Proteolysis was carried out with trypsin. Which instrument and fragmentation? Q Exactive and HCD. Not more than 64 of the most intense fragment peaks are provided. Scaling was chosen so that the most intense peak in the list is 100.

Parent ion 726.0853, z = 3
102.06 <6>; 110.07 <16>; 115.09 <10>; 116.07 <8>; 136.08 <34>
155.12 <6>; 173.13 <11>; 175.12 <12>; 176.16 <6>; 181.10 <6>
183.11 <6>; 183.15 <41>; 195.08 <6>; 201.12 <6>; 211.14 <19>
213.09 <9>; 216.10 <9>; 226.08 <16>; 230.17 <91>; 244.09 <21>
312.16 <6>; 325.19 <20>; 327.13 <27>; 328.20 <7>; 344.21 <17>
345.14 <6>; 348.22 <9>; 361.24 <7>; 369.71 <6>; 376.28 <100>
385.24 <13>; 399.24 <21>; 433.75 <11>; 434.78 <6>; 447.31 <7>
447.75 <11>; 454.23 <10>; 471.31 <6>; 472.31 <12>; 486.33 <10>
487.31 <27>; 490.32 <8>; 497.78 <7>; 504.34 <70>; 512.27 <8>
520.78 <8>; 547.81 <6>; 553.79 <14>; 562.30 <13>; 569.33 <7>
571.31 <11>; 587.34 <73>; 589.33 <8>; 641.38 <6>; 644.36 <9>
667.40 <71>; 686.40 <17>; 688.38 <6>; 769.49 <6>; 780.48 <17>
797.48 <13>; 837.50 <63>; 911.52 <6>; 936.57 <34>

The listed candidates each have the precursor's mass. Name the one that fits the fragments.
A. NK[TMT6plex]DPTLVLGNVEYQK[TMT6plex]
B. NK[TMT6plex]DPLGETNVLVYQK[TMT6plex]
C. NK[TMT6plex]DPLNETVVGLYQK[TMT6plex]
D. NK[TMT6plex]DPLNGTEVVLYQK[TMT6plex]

C = NK[TMT6plex]DPLNETVVGLYQK[TMT6plex].

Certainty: confident
Labelled peaks:
376.28 → y1
230.17 → cleaved tag
587.34 → b3
667.40 → y3
504.34 → y2
837.50 → y5
183.15 → int. PL-CO
936.57 → y6
136.08 → Imm-Y
487.31 → y2-NH3
327.13 → int. NET-H2O
244.09 → int. NE
399.24 → b5++
325.19 → int. PLN
211.14 → int. PL
780.48 → y4
226.08 → int. NE-H2O
562.30 → b8-H2O++
797.48 → b5
472.31 → b2
173.13 → int. TV-CO
447.75 → b6-NH3++
571.31 → b8++
454.23 → int. PLNE
486.33 → y2-H2O
213.09 → int. DP
216.10 → int. NE-CO
520.78 → b7++
512.27 → b7-NH3++
569.33 → b3-H2O
102.06 → Imm-E
183.11 → int. TV-H2O
911.52 → b6
201.12 → int. TV
345.14 → int. NET